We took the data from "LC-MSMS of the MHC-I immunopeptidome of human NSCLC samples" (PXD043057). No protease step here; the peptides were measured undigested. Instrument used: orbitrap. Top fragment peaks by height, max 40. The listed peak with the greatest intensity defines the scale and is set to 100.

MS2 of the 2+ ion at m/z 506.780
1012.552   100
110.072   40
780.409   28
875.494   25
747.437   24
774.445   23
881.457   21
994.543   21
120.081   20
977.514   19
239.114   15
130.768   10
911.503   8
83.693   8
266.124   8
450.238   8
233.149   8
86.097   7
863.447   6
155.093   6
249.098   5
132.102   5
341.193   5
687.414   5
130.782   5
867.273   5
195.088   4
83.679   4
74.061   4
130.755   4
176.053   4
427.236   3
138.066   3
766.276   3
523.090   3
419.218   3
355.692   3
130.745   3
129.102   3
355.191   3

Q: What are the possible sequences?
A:
- HQSRTVATL, 99%

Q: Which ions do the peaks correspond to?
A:
| m/z | ion |
|---|---|
| 132.10 | y1 |
| 233.15 | y2 |
| 747.44 | y7 |
| 875.49 | y8 |
| 266.12 | b2 |
| 355.19 | b6^2 |
| 780.41 | b7 |
| 881.46 | b8 |
| 249.10 | b2-NH3 |
| 863.45 | b8-H2O |
| 1012.55 | p |
| 74.06 | imm T |
| 86.10 | imm L/I |
| 110.07 | imm H |

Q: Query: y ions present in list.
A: y1, y2, y7 and y8.

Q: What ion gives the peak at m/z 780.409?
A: m/z 780.409 is due to b7, that is, the first 7 residues (HQSRTVA), charge 1+.

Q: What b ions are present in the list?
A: b2, b6, b7 and b8.

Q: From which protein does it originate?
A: Protein unc-45 homolog A (UNC45A, Q9H3U1), residues 226 to 234.